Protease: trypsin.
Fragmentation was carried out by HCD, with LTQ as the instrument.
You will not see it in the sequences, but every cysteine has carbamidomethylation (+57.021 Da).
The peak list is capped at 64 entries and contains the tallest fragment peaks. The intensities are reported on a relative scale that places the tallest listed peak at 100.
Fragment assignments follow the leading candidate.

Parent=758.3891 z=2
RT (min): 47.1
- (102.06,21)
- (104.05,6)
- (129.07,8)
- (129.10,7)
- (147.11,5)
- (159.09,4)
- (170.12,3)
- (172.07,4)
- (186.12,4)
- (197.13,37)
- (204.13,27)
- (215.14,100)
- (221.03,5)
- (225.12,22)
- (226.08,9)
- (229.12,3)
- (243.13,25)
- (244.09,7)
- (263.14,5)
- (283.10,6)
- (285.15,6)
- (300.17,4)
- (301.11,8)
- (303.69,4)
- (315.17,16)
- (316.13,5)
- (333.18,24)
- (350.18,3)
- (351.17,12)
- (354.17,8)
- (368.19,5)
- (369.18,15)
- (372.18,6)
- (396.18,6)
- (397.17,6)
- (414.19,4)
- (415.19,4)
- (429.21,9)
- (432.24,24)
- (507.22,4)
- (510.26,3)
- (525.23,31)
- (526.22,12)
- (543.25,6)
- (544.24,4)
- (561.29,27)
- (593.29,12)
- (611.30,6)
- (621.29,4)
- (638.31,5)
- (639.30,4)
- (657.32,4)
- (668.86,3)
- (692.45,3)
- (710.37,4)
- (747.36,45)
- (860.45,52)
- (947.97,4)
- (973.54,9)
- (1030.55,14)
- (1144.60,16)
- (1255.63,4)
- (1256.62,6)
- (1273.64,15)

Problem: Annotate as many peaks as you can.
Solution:
a2: 215.14
y7: 860.45
y6: 747.36
b5-H2O: 525.23
y5: 561.29
y2: 204.13
b2: 243.13
y4: 432.24
y3: 333.18
b2-H2O: 225.12
a1: 102.06
y3-H2O: 315.17
y10: 1144.60
y11: 1273.64
y9: 1030.55
y8: 973.54
int. EN-H2O: 226.08
int. LWE: 429.21
b3-H2O: 354.17
int. ENG: 301.11
int. EN: 244.09
y1-H2O: 129.10
int. NGI: 285.15
y11-NH3: 1256.62
int. ENG-H2O: 283.10
b3: 372.18
int. WE: 316.13
b6-H2O: 638.31
y1: 147.11
int. WEV: 415.19
int. WEVE: 544.24
b6-NH3: 639.30
y2-H2O: 186.12
imm W: 159.09
int. NG: 172.07
y11-H2O: 1255.63
int. IENG: 414.19
int. EV: 229.12

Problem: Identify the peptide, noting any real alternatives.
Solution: EIENGILWEVEGK
Probability: 0.99
Alternative assignments: nothing close

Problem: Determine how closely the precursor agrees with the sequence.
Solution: Referenced to the computed m/z of 758.3881, the error is +1.3 ppm.

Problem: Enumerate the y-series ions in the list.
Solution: y1, y2, y3, y4, y5, y6, y7, y8, y9, y10 and y11.

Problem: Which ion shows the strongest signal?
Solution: The peak at m/z 215.14 comes from a2, that is, the first 2 residues (EI), charge 1+, minus CO.